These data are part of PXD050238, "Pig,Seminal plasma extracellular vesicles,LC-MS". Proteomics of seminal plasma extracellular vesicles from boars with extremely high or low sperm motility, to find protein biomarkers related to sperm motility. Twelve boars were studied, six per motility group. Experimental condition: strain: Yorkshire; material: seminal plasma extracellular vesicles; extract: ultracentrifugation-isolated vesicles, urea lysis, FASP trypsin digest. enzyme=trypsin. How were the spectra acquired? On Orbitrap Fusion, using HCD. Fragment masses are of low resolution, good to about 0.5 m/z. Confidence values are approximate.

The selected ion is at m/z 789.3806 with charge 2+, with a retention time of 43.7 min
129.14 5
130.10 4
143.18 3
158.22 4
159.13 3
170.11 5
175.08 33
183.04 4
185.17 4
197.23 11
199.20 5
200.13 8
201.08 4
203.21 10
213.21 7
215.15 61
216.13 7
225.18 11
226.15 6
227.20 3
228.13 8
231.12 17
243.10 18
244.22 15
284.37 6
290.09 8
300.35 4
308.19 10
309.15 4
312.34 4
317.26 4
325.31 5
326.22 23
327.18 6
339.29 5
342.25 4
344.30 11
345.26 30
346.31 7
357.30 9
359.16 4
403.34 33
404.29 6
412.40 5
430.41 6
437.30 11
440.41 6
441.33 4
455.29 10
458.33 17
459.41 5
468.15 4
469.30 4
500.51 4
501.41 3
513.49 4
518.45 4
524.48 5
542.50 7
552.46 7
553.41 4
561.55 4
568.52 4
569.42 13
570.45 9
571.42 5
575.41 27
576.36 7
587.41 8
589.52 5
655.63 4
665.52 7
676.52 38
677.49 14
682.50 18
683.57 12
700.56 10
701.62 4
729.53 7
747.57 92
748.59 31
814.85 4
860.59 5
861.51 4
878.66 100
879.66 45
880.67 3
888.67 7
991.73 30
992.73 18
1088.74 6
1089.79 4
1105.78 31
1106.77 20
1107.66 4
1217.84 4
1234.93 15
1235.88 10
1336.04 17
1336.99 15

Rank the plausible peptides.
1) EITENLMATGDLDR, 99%

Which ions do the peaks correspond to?
158.22 y(1)-NH3, 175.08 y(1), 215.15 a(2), 225.18 b(2)-H2O, 243.10 b(2), 326.22 b(3)-H2O, 344.30 b(3), 403.34 y(3), 404.29 y(3) M+1, 455.29 b(4)-H2O, 500.51 y(4)-H2O, 518.45 y(4), 569.42 b(5)-H2O, 575.41 y(5), 576.36 y(5) M+1, 587.41 b(5), 676.52 y(6), 677.49 y(6) M+1, 682.50 b(6)-H2O, 700.56 b(6), 701.62 b(6) M+1, 729.53 y(7)-H2O, 747.57 y(7), 748.59 y(7) M+1, 860.59 y(8)-H2O, 878.66 y(8), 879.66 y(8) M+1, 991.73 y(9), 992.73 y(9) M+1, 1088.74 y(10)-NH3, 1089.79 y(10)-NH3 M+1, 1105.78 y(10), 1106.77 y(10) M+1, 1234.93 y(11), 1235.88 y(11) M+1, 1336.04 y(12), 1336.99 y(12) M+1

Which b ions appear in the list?
b2, b3, b5 and b6.

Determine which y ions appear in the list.
y1, y3, y4, y5, y6, y7, y8, y9, y10, y11 and y12.